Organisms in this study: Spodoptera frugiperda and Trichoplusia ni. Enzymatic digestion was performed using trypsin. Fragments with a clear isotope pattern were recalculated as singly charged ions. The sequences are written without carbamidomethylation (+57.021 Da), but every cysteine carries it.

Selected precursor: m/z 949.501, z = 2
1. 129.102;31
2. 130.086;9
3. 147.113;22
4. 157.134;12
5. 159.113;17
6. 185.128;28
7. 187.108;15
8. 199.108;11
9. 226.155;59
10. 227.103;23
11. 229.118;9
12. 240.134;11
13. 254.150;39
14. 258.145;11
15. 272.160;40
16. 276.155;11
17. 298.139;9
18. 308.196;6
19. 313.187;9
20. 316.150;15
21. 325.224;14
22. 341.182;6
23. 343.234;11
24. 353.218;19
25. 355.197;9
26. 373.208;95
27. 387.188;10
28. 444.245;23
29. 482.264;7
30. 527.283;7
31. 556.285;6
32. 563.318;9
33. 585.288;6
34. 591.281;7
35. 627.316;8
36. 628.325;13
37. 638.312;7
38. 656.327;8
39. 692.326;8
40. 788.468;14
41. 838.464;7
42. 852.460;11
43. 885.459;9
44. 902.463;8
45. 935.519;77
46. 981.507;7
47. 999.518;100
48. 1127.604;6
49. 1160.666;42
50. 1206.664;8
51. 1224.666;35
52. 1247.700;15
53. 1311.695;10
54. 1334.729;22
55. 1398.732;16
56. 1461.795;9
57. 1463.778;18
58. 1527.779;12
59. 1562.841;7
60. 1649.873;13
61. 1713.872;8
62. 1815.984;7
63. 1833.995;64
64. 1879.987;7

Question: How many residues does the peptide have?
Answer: It has 18 residues.

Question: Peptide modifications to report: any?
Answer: Yes, the peptide has oxidation on M14.

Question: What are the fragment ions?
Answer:
999.518,y9
373.208,y3
935.519,y9-CH4SO
226.155,int. PK
1160.666,y11-CH4SO
272.160,b3
254.150,b3-H2O
1224.666,y11
129.102,y1-H2O
185.128,b2
227.103,int. PE
444.245,y4
1334.729,y13-CH4SO
147.113,y1
353.218,b4-H2O
1463.778,y14-CH4SO
159.113,int. SV-CO
1398.732,y13
187.108,int. SV
316.150,int. SVE
1247.700,y12-CH4SO
1649.873,y16-CH4SO
628.325,y6-CH4SO
1527.779,y14
157.134,a2
199.108,int. PE-CO
258.145,y2-H2O
276.155,y2
387.188,int. ASVE
1311.695,y12
355.197,y3-H2O
229.118,int. VE
313.187,int. SPK
130.086,y1-NH3
1461.795,b15-CH4SO
298.139,int. APE
902.463,y8
692.326,y6
1206.664,b12
1713.872,y16
656.327,b7-H2O
627.316,int. PPLTM[Oxidation]A
838.464,y8-CH4SO
527.283,y5-CH4SO
591.281,y5
482.264,b5-H2O
981.507,y9-H2O
1562.841,y15-CH4SO
1127.604,y10
308.196,int. PPL

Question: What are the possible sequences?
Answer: LASVESSPKPPLTM[Oxidation]APEK - very high